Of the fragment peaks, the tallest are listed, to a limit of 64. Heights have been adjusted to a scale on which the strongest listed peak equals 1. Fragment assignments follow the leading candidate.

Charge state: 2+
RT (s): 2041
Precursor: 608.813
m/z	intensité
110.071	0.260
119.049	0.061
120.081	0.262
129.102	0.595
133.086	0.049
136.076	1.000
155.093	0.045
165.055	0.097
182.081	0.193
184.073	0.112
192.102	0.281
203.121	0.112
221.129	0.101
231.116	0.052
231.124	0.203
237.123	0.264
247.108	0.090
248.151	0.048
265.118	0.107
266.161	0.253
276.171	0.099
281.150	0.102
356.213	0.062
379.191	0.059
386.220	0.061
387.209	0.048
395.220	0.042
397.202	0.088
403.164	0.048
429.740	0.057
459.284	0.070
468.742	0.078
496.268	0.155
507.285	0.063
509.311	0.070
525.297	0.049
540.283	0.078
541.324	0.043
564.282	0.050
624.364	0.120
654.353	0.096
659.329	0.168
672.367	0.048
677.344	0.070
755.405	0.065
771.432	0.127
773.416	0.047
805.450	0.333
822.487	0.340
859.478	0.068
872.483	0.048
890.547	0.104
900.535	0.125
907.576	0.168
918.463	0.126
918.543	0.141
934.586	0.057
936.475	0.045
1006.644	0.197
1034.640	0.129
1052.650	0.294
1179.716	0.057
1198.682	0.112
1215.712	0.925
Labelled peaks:
y1+ 182.08
y2+ 281.15
b2+ 265.12
b4+ 540.28
b5+ 677.34
b7+ 936.48
b7++ 468.74
b2-H2O+ 247.11
b5-H2O+ 659.33
b7-H2O+ 918.46
a2+ 237.12
HKM internal 397.20
HKMV internal 496.27
KHKM internal 525.30
FKHK internal 541.32
imm. H 110.07
imm. F 120.08
imm. Y 136.08
Candidate peptides:
1. YTFKHKMVY | 0.99
Modifications: none; Calculated monoisotopic mass: 1215.6111 Da; Intensity explained: 33%; Cleavages seen: 5 of 8; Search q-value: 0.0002; Taxon: Homo sapiens; Observed mass: 1215.611 Da; Residues whose order the peaks leave open: Y1-T2, F3-K4, K6-M7

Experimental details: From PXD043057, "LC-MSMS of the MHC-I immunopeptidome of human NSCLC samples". Organism: Homo sapiens. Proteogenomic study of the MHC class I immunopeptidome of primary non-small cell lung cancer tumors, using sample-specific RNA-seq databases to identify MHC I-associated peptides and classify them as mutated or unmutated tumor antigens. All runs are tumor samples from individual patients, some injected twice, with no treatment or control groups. Experimental condition: material: lung tumor tissue; clinical group: non-small cell lung carcinoma; extract: MHC class I immunoprecipitation (W6/32), eluted peptides. Prep note: protease digestion skipped. Instrument used: orbitrap.